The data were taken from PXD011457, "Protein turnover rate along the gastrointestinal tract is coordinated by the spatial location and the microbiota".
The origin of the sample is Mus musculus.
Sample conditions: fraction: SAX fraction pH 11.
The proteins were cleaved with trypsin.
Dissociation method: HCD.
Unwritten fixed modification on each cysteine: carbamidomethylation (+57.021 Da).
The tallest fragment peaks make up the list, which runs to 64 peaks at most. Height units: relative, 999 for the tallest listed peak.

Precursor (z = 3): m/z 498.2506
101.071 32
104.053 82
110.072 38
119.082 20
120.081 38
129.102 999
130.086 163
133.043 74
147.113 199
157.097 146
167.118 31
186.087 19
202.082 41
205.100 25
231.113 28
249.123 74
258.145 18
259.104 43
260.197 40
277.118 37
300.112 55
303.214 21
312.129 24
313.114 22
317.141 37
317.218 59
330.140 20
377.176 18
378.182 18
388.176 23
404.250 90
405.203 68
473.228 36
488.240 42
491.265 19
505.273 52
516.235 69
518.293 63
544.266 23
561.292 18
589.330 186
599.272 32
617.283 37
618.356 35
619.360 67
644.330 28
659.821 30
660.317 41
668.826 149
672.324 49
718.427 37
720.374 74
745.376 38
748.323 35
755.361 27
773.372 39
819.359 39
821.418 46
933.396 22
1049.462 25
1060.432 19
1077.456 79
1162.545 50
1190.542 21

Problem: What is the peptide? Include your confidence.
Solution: GVCRAQTMANSGIK
Estimated confidence: 99%
Could also be: none close

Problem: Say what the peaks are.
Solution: 147.113 -> y1; 260.197 -> y2; 317.218 -> y3; 404.250 -> y4; 518.293 -> y5; 589.330 -> y6; 720.374 -> y7; 821.418 -> y8; 668.826 -> y12++; 157.097 -> b2; 473.228 -> b4; 544.266 -> b5; 672.324 -> b6; 773.372 -> b7; 617.283 -> b12++; 130.086 -> y1-NH3; 659.821 -> y12-H2O++; 660.317 -> y12-NH3++; 755.361 -> b7-H2O; 378.182 -> b7-H2O++; 129.102 -> a2; 644.330 -> a6; 745.376 -> a7; 186.087 -> AN internal; 202.082 -> NS internal; 258.145 -> SGI internal; 259.104 -> NSG internal; 317.141 -> CR internal; 330.140 -> ANSG internal; 388.176 -> CRA internal; 516.235 -> CRAQ internal; 101.071 -> imm Q; 104.053 -> imm M; 133.043 -> imm C(cam)

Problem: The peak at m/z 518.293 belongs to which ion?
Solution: The ion y5 gives the peak at m/z 518.293; it corresponds to the last 5 residues (NSGIK), charge 1+.

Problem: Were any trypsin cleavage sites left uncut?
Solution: Cleavage was missed after R4, for a total of 1.

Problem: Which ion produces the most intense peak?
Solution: The peak at m/z 129.102 is the ion a2, which here means the first 2 residues (GV), charge 1+, minus CO.